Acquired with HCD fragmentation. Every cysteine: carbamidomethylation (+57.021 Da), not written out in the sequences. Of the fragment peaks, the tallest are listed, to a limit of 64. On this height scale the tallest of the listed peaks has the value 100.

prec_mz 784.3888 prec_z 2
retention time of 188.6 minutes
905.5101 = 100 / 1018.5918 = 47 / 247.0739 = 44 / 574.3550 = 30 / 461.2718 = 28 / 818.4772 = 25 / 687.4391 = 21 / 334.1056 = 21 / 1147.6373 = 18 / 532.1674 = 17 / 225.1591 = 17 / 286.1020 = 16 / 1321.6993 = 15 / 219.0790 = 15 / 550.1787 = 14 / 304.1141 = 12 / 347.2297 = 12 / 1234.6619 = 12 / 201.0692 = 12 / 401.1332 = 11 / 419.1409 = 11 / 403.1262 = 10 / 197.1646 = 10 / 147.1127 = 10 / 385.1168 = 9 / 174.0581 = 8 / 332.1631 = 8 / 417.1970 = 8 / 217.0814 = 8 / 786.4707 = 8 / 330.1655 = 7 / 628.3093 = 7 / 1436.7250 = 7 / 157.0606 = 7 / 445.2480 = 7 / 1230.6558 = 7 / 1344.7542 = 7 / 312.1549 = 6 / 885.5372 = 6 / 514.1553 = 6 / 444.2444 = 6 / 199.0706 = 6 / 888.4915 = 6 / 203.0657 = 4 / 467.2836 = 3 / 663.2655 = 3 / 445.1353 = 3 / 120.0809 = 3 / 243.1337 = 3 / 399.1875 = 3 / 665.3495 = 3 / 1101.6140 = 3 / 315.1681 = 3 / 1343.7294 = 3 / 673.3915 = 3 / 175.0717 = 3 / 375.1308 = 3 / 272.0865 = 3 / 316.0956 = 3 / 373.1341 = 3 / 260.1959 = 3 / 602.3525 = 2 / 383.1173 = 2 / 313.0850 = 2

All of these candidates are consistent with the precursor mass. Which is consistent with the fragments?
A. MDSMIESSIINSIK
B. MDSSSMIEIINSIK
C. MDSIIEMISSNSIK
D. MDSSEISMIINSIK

Answer: D
Matches among the b and y ions: 11 for A, 12 for B, 9 for C and 17 for D.

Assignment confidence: 99%
Identified fragments: 905.5101 [y8]; 1018.5918 [y9]; 247.0739 [b2]; 574.3550 [y5]; 461.2718 [y4]; 818.4772 [y7]; 687.4391 [y6]; 334.1056 [b3]; 1147.6373 [y10]; 532.1674 [b5-H2O]; 286.1020 [internal SSE-H2O]; 1321.6993 [y12]; 219.0790 [a2]; 550.1787 [b5]; 304.1141 [internal SSE]; 347.2297 [y3]; 1234.6619 [y11]; 419.1409 [internal DSSE]; 403.1262 [b4-H2O]; 147.1127 [y1]; 332.1631 [internal ISM]; 417.1970 [internal SSEI]; 217.0814 [internal SE]; 330.1655 [internal SEI]; 1436.7250 [y13]; 157.0606 [internal SS-H2O]; 445.2480 [internal ISMI]; 312.1549 [internal SEI-H2O]; 444.2444 [y4-NH3]; 199.0706 [internal SE-H2O]; 888.4915 [y8-NH3]; 203.0657 [internal DS]; 663.2655 [b6]; 243.1337 [internal EI]; 315.1681 [internal INS]; 175.0717 [internal SS]; 316.0956 [b3-H2O]; 260.1959 [y2]